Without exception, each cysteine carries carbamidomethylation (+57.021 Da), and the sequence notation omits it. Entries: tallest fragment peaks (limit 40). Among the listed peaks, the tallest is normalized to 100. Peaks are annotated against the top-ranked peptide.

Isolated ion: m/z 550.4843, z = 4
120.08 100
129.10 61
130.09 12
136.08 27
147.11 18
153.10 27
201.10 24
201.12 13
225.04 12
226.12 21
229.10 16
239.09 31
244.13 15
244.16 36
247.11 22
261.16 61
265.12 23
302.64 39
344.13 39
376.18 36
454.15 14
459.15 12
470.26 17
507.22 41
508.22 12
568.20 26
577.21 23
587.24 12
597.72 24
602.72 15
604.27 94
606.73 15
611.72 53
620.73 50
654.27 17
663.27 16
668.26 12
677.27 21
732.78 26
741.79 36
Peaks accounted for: imm. F (120.08), y5 (604.27), y1-H2O (129.10), y2 (261.16), y4 (507.22), y5^2 (302.64), int. PMD (344.13), y3 (376.18), imm. Y (136.08), a2 (265.12), y1 (147.11), y2-NH3 (244.13), int. SI (201.12), y5-NH3 (587.24), y1-NH3 (130.09)
Sequence: EYFGGFGEVESIELPMDNK with a calcium ion in place of two protons (+37.947 Da) (unlocalised) (uncertain)
Precursor neutral mass: 2197.908 Da

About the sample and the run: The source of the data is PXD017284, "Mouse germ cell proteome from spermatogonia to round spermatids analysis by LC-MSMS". Sample from Mus musculus. Lysis in urea/thiourea/SDS buffer, DTT reduction, IAM alkylation, trypsin digestion; high-pH reversed-phase fractionation into five fractions; Ultimate 3000 nanoLC with Q Exactive HF data-dependent MS/MS. Recorded for this sample: material: male germ cells; fraction: fraction 1. The proteins underwent trypsin digestion. The spectra come from Q Exactive HF, and fragmentation was by HCD.